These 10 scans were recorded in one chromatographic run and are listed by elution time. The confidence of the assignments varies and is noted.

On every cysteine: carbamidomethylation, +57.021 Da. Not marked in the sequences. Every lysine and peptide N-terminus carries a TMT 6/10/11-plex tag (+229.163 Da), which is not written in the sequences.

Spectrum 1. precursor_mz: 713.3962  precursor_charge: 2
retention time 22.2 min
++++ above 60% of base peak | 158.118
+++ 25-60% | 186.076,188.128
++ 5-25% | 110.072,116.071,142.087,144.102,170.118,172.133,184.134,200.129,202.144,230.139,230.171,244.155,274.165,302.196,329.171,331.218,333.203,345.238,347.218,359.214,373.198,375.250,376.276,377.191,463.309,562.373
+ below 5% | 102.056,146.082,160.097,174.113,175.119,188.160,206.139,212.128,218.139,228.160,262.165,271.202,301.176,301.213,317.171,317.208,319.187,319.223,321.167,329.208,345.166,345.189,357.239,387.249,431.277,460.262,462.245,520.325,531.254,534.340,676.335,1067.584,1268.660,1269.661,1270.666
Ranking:
1. ETSETSVSK 0.90
Chemical formula: C54[13C]8H106N12[15N]2O23
From protein: Nascent polypeptide-associated complex subunit alpha, muscle-specific form (Naca, P70670)
Protein positions: 1702-1710
Marked peaks: 376.276 [y1], 463.309 [y2], 562.373 [y3], 1067.584 [y8], 359.214 [b1], 460.262 [b2], 676.335 [b4], 331.218 [a1], 102.056 [Imm-E], 230.171 [intact tag]

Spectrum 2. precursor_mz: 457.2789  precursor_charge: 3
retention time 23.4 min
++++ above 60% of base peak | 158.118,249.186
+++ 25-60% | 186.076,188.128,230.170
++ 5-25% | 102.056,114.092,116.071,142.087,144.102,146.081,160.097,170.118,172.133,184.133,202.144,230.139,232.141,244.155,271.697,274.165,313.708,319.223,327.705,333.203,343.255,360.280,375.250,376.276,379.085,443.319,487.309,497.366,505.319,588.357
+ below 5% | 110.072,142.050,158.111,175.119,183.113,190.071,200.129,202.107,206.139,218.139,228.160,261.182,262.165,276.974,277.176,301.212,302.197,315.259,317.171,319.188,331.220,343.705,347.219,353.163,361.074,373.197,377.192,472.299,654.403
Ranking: unidentified

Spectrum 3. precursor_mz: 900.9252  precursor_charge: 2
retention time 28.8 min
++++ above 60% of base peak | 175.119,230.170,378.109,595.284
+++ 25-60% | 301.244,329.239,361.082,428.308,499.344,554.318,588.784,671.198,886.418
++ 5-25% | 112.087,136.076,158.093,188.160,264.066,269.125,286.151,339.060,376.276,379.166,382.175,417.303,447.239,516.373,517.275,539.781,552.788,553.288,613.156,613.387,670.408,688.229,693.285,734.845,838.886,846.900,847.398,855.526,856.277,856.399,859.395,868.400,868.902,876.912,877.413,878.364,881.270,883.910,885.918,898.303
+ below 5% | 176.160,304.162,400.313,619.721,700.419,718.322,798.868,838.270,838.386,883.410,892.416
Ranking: no reliable match

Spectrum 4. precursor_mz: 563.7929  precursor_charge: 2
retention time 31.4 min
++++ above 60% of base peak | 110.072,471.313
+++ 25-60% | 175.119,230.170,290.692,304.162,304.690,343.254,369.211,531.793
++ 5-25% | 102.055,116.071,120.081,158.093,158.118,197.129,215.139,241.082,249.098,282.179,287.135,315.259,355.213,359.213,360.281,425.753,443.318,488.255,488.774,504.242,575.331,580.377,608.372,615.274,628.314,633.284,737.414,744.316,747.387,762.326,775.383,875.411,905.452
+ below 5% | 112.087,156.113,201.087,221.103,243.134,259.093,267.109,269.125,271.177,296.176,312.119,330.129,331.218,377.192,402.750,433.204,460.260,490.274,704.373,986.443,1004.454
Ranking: no reliable match

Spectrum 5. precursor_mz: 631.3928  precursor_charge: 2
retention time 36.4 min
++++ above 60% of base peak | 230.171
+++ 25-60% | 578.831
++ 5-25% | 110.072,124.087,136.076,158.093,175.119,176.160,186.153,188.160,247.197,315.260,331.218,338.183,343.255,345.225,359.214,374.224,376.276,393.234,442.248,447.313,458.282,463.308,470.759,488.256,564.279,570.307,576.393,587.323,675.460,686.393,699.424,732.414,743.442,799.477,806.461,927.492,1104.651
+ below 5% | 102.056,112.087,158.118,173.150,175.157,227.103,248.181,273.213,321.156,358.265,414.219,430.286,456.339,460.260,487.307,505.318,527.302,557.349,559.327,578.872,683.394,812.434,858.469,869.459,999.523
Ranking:
1. LDEVISK 0.85
2. other 0.15
Chemical formula: C51[13C]8H102N10[15N]2O17
From protein: Death domain-associated protein 6 (Daxx, O35613)
Protein positions: 378-384
Marked peaks: 376.276 [y1], 463.308 [y2], 576.393 [y3], 675.460 [y4], 343.255 [b1], 458.282 [b2], 587.323 [b3], 686.393 [b4], 799.477 [b5], 358.265 [y1-H2O], 315.260 [a1], 430.286 [a2], 559.327 [a3], 102.056 [Imm-E], 230.171 [intact tag]

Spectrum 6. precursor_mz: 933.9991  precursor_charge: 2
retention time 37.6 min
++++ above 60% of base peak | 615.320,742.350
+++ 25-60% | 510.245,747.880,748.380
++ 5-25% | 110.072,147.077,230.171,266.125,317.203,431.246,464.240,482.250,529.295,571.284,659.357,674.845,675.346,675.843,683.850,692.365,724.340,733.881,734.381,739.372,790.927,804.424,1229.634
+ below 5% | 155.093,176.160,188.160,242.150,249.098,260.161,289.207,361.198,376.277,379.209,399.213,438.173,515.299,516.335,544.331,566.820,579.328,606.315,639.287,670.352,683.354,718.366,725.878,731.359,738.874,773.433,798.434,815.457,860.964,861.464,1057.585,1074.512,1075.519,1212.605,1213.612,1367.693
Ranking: not identified

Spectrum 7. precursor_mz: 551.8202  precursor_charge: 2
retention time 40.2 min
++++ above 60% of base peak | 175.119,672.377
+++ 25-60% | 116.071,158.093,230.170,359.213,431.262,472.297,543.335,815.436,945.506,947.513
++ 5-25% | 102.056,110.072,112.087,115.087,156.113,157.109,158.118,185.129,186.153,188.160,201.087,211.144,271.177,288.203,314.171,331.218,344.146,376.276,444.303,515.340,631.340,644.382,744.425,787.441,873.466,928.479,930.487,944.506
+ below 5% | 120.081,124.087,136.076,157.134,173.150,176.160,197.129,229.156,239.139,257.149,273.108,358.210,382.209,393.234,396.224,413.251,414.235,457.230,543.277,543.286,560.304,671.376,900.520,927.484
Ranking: unidentified

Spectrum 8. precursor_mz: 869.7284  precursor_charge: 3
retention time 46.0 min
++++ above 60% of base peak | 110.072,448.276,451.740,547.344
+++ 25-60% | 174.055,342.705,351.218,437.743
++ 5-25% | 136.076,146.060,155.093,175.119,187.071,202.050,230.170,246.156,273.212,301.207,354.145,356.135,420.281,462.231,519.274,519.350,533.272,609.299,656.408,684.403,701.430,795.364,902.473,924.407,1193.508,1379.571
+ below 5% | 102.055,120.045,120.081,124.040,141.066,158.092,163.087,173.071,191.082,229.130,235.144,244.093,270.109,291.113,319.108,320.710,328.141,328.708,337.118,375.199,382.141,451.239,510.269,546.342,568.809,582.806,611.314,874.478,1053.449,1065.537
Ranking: no peptide assigned

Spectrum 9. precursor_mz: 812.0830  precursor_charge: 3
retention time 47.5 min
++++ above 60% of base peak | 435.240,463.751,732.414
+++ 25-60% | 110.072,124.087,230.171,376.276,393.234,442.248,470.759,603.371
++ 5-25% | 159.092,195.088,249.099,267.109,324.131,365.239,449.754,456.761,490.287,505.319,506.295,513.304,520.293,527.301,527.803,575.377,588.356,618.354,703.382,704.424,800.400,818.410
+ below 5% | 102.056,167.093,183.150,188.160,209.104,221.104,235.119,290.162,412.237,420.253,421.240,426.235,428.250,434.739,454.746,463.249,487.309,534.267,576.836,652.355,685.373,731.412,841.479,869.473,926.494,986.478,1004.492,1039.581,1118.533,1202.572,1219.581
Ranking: unknown
Some peaks fit a peptide that may have been co-isolated: YPIEHGIITNWDDM[Oxidation]EK [z=3] - 376.276 [y1], 490.287 [b2], 505.319 [y2], 603.371 [b3], 652.355 [y3], 732.414 [b4], 869.473 [b5], 926.494 [b6], 1039.581 [b7]

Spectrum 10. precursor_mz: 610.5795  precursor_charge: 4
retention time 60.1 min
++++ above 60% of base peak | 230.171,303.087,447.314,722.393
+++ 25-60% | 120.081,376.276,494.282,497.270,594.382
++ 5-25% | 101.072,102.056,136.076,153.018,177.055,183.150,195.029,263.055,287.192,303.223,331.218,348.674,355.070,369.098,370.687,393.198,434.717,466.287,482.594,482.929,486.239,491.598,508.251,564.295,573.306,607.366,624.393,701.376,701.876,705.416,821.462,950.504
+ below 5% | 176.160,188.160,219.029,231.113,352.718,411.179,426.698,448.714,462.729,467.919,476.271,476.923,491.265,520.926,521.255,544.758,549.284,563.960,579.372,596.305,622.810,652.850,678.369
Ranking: not identified

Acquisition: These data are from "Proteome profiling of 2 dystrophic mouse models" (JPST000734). Sample: Mus musculus. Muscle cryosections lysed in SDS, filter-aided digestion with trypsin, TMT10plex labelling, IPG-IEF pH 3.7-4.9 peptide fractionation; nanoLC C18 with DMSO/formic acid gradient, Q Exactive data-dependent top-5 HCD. Sample conditions: strain: C57BL/6 background; material: tibialis anterior muscle; health: mixed: healthy and Duchenne muscular dystrophy models; multiplexed genotypes: wild type, mdx, mdx52 (3 mice each); fraction: IEF fraction 43. Digestion enzyme: trypsin. Spectra were acquired by HCD fragmentation; the instrument was Q Exactive.